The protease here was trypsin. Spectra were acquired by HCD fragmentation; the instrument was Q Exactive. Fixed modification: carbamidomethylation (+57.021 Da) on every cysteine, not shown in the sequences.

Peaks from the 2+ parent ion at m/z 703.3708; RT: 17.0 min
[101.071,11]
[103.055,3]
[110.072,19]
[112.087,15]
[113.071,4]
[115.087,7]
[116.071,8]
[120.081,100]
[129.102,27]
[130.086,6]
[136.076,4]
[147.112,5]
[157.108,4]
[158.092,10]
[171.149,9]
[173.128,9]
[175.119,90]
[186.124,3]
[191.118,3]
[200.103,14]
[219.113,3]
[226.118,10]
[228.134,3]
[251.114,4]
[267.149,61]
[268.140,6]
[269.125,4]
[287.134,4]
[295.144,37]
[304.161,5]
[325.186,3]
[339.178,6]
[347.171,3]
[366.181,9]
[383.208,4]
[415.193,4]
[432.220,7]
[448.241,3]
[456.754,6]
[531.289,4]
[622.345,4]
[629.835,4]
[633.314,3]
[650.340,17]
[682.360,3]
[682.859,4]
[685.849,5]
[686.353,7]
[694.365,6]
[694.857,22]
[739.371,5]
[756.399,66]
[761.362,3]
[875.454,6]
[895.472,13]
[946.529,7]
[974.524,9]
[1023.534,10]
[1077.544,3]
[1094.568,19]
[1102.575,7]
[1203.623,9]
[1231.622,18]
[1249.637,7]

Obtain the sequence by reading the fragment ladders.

Neutral mass 1404.727 Da (precursor m/z 703.3708, 2+).

y series, read from the C-terminus, starting from water plus a proton (19.018):
y1 175.119: +156.101 = R
y2 304.161: +129.042 = E
y3 432.220: +128.059 = Q
y4 531.289: +99.069 = V
y6 756.399: +225.110 = possibly P + Q
Interval from the last y ion to the full peptide (MH+): 649.34 = a stretch that the mass alone does not identify

With a proton (1.007) as the starting point, the b ladder from the N-terminus reads:
b2 295.144: +294.137 = possibly F + F
b3 366.181: +71.037 = A
b5 650.340: +284.159 = possibly Q + R
b7 875.454: +225.114 = possibly P + Q
b8 974.524: +99.070 = V
b9 1102.575: +128.051 = Q
b10 1231.622: +129.047 = E
From the last b ion to the whole peptide (MH+, less water): 156.10 = R

Result: [294.137]A[284.159][225.114]VQER, incomplete where a mass is shown.

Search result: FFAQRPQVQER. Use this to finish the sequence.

FF weighs 294.137, for the gap of 294.137.
QR weighs 284.160, for the gap of 284.159.
PQ weighs 225.111, for the gap of 225.114.
Total: 1404.726 Da calculated, 1404.727 Da from the precursor.

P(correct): 99%
Ion assignments:
y1	175.12
y2	304.16
y3	432.22
y4	531.29
y6	756.40
y7(2+)	456.75
y10(2+)	629.84
b2	295.14
b3	366.18
b5	650.34
b7	875.45
b8	974.52
b9	1102.58
b10	1231.62
y1-H2O	157.11
y1-NH3	158.09
y2-NH3	287.13
y3-NH3	415.19
y6-NH3	739.37
y7-NH3	895.47
y7-NH3(2+)	448.24
y8-NH3	1023.53
y9-NH3	1094.57
b5-NH3	633.31
a2	267.15
a5	622.35
a8	946.53
a10	1203.62
p-H2O(2+)	694.37
p-NH3(2+)	694.86
internal FA-CO	191.12
internal AQ	200.10
internal FA	219.11
internal PQ	226.12
internal QV	228.13
internal PQV	325.19
internal FAQ	347.17
immonium Q	101.07
immonium R-NH3	112.09
immonium F	120.08